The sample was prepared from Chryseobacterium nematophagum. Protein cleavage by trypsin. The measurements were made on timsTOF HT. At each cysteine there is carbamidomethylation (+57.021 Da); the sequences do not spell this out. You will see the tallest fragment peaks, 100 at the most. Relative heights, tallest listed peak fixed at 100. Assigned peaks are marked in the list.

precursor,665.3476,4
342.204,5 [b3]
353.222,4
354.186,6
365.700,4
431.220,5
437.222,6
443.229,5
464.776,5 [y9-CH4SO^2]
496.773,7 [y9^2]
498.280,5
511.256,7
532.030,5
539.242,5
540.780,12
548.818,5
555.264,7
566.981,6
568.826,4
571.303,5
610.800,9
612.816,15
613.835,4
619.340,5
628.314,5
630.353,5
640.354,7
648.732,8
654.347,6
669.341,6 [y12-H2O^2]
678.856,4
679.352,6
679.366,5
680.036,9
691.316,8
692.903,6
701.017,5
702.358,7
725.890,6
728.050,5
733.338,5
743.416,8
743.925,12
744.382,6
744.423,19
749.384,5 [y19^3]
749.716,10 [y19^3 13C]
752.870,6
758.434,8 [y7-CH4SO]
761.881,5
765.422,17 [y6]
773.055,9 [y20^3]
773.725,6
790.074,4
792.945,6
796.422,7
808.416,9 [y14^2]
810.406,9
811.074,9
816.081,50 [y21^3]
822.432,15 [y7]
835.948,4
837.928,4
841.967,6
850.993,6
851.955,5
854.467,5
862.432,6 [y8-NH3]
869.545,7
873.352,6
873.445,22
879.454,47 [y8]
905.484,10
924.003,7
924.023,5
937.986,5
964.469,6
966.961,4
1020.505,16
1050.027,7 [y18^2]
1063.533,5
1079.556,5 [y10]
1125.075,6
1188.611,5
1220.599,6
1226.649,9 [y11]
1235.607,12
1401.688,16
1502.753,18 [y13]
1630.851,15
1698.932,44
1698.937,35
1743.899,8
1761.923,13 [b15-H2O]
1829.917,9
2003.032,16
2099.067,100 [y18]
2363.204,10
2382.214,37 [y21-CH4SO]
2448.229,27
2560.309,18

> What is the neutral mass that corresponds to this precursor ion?
Neutral mass = 4 × (m/z − 1.00728) = 2657.361 Da.

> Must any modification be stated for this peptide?
Yes, as follows: oxidation on M18.

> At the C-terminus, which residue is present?
Lysine (K)

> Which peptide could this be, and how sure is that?
VIEAFPEKELFEFSIGGM(ox)RPFAK
Certainty: 0.99